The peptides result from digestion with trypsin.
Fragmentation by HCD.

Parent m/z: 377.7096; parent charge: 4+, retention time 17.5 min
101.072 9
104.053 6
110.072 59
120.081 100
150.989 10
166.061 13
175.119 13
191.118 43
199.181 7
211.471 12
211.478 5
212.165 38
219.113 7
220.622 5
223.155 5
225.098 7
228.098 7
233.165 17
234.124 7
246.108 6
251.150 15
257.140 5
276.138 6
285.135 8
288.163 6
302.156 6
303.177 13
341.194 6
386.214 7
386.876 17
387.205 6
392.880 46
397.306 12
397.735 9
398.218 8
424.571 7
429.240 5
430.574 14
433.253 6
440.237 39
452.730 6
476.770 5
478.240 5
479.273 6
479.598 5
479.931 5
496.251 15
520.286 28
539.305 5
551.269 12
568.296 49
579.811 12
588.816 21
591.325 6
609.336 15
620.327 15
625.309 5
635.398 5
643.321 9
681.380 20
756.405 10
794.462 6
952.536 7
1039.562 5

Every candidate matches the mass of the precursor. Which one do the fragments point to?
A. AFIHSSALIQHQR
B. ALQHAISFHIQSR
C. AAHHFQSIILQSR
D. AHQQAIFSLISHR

Choose A, AFIHSSALIQHQR. How many b and y ions does each candidate match? 20 for A, 2 for B, 2 for C and 2 for D.

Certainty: 99%
Fragment matches:
* 101.072 = Q immonium
* 110.072 = H immonium
* 120.081 = F immonium
* 175.119 = y1
* 191.118 = a2
* 219.113 = b2
* 220.622 = y3++
* 223.155 = internal IH-CO
* 225.098 = internal HS
* 228.098 = internal SSA-H2O
* 246.108 = internal SSA
* 251.150 = internal IH
* 276.138 = y4-NH3++
* 303.177 = y2
* 341.194 = y5++
* 392.880 = y10+++
* 397.735 = y6++
* 398.218 = internal FIH
* 430.574 = y11+++
* 433.253 = y7++
* 440.237 = y3
* 476.770 = y8++
* 479.598 = y12+++
* 479.931 = y12+++ M+1
* 520.286 = y9++
* 551.269 = y4-NH3
* 568.296 = y4
* 579.811 = y10-H2O++
* 588.816 = y10++
* 625.309 = b6-H2O
* 643.321 = b6
* 681.380 = y5
* 794.462 = y6
* 952.536 = y8
* 1039.562 = y9